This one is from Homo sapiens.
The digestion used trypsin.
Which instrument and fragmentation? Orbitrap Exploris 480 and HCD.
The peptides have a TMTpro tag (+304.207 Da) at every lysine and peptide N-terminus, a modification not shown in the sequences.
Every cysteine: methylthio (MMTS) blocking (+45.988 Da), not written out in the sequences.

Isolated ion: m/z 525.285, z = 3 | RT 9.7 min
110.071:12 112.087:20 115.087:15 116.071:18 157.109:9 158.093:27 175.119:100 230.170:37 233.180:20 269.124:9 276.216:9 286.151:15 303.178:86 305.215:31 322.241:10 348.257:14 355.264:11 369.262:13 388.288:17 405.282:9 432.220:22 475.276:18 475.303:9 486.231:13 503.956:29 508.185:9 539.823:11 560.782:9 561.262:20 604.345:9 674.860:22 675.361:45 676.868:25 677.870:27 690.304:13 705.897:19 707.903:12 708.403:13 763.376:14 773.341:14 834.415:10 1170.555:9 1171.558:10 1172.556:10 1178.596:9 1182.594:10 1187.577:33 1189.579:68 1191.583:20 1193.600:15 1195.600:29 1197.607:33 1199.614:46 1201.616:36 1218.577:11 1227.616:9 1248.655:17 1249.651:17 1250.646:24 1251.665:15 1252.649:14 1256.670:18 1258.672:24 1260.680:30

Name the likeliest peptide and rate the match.
KM(+15.99)EEEQR, near certain

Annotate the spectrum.
175.119 is y(1), 303.178 is y(2), 305.215 is whole tag, 503.956 is parent-CH4SO 3+, 158.093 is y(1)-NH3, 432.220 is y(3), 112.087 is R-NH3 immonium, 561.262 is y(4), 286.151 is y(2)-NH3, 773.341 is y(6)-CH4SO, 369.262 is b(1) 2+, 690.304 is y(5), 157.109 is y(1)-H2O

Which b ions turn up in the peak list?
b1.

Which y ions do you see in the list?
y1, y2, y3, y4 and y5.

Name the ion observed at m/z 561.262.
m/z 561.262 is due to y(4), that is, the last 4 residues (EEQR), charge 1+.

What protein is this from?
Telomerase RNA component interacting RNase (TRIR, Q9BQ61), residues 72 to 78.